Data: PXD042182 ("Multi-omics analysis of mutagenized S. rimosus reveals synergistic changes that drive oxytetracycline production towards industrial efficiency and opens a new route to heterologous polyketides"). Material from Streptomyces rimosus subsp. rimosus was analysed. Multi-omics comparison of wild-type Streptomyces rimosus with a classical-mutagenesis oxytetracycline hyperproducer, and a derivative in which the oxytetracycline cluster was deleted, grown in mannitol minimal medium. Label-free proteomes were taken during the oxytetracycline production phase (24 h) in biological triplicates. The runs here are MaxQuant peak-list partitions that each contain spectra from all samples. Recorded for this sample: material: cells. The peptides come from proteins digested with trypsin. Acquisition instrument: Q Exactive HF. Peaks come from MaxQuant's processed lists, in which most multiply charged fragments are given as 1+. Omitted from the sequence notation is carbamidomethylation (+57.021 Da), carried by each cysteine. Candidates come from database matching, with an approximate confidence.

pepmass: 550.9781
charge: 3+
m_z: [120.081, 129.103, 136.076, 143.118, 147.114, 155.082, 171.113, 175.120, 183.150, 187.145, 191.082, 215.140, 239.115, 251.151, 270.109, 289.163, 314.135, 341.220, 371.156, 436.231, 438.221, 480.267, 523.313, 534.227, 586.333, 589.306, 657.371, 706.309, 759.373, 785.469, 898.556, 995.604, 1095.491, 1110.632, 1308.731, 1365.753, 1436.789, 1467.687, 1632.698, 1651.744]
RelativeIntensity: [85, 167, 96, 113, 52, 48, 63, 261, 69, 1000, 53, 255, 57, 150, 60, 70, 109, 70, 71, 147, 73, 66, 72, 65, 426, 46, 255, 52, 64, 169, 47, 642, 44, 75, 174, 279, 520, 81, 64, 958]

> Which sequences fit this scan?
1) TLAGPTDPIKAPGGSIR, 99%

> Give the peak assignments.
155.08 (int. GP), 175.12 (y1), 187.15 (a2), 215.14 (b2), 314.14 (int. PTD), 371.16 (int. GPTD), 586.33 (y6), 657.37 (y7), 785.47 (y8), 898.56 (y9), 995.60 (y10), 1110.63 (y11), 1308.73 (y13), 1365.75 (y14), 1436.79 (y15)

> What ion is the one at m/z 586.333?
Identity of m/z 586.333: y6 - the last 6 residues (PGGSIR), charge 1+.

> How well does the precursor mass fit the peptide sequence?
Using the theoretical m/z of 550.9773, one obtains an error of +1.5 ppm.

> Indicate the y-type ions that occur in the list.
y1, y6, y7, y8, y9, y10, y11, y13, y14 and y15.

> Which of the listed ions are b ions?
b2.